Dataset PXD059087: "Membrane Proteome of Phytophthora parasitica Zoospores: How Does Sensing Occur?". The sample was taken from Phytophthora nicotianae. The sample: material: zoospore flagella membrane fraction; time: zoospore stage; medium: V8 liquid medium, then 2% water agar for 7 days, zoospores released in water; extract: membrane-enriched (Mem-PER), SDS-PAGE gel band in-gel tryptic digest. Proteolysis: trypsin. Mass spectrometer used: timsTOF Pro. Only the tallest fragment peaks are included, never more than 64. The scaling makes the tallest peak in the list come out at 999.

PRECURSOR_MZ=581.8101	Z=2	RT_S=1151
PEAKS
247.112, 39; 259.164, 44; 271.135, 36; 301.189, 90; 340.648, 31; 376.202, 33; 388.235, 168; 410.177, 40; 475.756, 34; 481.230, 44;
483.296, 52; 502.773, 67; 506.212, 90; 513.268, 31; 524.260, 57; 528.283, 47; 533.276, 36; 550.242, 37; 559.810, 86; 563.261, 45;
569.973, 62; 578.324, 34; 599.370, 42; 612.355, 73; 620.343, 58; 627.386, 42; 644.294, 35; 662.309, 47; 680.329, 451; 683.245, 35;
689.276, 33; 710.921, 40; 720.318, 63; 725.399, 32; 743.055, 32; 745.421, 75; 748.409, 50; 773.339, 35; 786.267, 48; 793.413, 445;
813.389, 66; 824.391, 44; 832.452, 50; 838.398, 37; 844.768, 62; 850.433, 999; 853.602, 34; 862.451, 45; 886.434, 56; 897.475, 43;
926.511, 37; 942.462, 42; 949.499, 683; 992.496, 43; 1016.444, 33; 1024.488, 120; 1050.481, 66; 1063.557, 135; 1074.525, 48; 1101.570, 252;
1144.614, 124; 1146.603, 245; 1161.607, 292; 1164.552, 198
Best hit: VNVGIEYSPGK (very strong)
Mods: none
Theoretical neutral mass: 1161.6030 Da
Backbone bonds with an ion: 6 of 10
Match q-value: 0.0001
Observed mass: 1161.606 Da
Assigned peaks: y3+ at 301.19, y6+ at 680.33, y7+ at 793.41, y8+ at 850.43, y9+ at 949.50, y10+ at 1063.56, b5+ at 483.30, y5-H2O+ at 533.28, b9-NH3+ at 942.46